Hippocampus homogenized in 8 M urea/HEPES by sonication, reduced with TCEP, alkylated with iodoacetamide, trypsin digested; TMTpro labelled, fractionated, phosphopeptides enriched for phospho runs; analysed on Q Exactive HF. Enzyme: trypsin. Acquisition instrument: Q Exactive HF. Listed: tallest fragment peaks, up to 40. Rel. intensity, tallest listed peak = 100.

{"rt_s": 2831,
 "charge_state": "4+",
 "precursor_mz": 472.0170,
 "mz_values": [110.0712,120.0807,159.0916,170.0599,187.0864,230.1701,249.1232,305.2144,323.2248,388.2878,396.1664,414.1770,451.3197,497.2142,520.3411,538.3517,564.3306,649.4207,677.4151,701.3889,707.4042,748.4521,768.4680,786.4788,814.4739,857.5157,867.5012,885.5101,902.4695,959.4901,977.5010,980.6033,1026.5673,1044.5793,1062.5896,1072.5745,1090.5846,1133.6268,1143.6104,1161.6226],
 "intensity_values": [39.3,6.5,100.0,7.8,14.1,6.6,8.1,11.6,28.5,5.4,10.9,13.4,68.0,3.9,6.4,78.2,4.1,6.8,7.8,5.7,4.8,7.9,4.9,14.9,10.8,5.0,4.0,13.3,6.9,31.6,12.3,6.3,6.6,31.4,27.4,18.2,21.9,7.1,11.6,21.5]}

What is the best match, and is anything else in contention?
[+304.2071]-EFHTTGLAWSK[+304.2071] (high, 99%)

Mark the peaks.
110.0712 imm. H, 120.0807 imm. F, 159.0916 imm. W, 305.2144 whole tag, 451.3197 y1, 520.3411 y2-H2O, 538.3517 y2, 707.4042 y3-NH3, 902.4695 b5-H2O, 959.4901 b6-H2O, 977.5010 b6, 1062.5896 a7, 1072.5745 b7-H2O, 1090.5846 b7, 1133.6268 a8, 1143.6104 b8-H2O, 1161.6226 b8